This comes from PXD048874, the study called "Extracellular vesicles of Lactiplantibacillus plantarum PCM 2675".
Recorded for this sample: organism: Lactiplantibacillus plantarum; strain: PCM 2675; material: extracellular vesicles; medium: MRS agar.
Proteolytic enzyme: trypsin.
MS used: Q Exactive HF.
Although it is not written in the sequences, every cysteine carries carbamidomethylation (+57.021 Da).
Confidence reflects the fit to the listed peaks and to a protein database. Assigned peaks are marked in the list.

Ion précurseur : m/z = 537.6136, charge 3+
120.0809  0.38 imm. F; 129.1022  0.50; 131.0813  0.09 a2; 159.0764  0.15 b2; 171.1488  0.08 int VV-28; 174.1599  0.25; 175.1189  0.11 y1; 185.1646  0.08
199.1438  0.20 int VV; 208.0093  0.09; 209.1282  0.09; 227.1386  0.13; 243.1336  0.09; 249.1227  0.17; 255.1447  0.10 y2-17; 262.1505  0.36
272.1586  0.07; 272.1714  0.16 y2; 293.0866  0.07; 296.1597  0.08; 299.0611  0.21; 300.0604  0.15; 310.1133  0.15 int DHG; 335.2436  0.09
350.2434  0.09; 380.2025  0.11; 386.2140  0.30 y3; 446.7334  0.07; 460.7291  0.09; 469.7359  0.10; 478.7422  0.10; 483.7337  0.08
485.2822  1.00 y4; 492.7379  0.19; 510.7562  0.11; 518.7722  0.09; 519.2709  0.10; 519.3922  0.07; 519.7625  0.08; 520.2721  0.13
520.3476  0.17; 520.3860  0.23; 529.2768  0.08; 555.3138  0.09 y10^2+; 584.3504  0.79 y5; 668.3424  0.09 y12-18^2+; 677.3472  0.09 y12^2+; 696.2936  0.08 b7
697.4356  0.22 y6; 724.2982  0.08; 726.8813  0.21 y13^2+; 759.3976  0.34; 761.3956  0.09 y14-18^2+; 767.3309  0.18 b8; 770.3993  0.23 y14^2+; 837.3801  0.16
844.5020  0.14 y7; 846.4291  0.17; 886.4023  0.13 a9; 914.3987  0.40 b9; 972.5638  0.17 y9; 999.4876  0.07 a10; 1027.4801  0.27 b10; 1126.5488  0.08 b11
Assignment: ASVEDHGAFLVVNPR (confident, 99%)
Modified residues: none
Chemical formula: C71H111N21O22
Theoretical neutral mass: 1609.8213 Da
Matched intensity: 54%
Bond coverage: 13 of 14
Neutral mass: 1609.819 Da
Specificity: one end was not made by the enzyme
Order taken from the database: E4-D5